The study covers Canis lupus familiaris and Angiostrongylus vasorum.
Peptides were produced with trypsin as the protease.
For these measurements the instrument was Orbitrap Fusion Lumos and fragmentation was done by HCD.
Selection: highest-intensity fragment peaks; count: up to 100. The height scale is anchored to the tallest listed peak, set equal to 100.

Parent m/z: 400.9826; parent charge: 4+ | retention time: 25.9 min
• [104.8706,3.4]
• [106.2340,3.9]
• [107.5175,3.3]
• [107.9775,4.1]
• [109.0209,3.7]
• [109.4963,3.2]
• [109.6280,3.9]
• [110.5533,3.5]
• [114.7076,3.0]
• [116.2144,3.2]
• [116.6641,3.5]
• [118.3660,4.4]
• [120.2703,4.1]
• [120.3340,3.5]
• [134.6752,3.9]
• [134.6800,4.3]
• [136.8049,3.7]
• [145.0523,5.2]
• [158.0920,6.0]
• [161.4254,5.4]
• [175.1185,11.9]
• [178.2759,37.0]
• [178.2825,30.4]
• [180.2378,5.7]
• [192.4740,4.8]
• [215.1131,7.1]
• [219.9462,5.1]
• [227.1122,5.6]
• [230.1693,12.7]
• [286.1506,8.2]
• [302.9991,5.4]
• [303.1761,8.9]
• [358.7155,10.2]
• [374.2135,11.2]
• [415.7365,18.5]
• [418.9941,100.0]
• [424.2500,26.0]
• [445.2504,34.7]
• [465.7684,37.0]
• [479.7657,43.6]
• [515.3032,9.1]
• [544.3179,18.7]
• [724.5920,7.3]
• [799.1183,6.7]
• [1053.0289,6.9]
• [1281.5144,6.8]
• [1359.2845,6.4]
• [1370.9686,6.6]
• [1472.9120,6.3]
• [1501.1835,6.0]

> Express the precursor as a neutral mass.
Neutral mass = 4 × (m/z − 1.00728) = 1599.901 Da.

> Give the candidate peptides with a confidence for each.
SRDK[TMT6plex]NQVVAAAGR (confidence 99%)

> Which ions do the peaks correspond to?
479.7657 [b6^2+] | 445.2504 [y5] | 544.3179 [y6] | 415.7365 [b5^2+] | 230.1693 [intact tag] | 175.1185 [y1] | 374.2135 [y4] | 358.7155 [b4^2+] | 303.1761 [y3] | 286.1506 [y3-17] | 215.1131 [y2-17] | 158.0920 [y1-17] | 227.1122 [b2-17]

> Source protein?
Phosphatidylinositol-glycan-specific phospholipase D (GPLD1, A0A8P0PCS1, Canis lupus), residues 811 to 823.

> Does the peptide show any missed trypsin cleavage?
2 altogether: after R2 and K4.

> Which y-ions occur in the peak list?
y1, y3, y4, y5 and y6.